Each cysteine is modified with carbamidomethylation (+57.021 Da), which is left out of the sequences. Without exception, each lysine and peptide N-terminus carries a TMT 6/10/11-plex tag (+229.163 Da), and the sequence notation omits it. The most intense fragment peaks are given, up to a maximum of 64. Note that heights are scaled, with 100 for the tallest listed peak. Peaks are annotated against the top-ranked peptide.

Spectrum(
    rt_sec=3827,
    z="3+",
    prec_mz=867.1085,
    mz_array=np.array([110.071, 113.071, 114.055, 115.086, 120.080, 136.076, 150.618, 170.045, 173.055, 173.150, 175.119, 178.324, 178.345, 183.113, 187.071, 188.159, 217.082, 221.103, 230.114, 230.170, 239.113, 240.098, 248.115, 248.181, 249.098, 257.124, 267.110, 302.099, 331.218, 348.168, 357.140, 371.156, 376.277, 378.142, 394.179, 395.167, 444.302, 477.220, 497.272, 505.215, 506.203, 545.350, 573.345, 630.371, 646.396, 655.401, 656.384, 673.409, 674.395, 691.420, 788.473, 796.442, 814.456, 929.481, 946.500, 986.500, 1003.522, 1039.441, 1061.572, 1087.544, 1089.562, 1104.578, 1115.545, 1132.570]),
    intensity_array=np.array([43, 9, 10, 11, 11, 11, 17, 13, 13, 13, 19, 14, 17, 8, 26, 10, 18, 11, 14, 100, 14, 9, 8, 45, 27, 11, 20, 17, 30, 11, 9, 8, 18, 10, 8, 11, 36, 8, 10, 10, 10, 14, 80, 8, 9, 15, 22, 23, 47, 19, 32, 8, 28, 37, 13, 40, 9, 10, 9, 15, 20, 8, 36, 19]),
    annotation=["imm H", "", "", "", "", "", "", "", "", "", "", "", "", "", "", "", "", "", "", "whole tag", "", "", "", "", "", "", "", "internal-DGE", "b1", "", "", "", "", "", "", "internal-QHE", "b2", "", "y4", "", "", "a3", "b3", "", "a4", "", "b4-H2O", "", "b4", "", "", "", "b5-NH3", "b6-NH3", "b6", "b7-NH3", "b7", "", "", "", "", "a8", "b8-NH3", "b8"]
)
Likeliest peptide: TIETR(cit)DGEVVSEATQQQHEVL
ID confidence: 0.40
Runners-up: something else (0.60)
Precursor neutral mass: 2598.304 Da

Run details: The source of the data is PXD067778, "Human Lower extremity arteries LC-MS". This one is from Homo sapiens. The study screens proteins in lower extremity arteries from patients with type 2 diabetes and from non-diabetic controls to find therapeutic targets for diabetic vascular complications. Three diabetic and three control artery samples, obtained at amputation, were labelled with a 6-plex TMT and measured together in repeated injections. Sample details: material: lower extremity artery. Digestion: trypsin. Setup: TripleTOF 5600, HCD.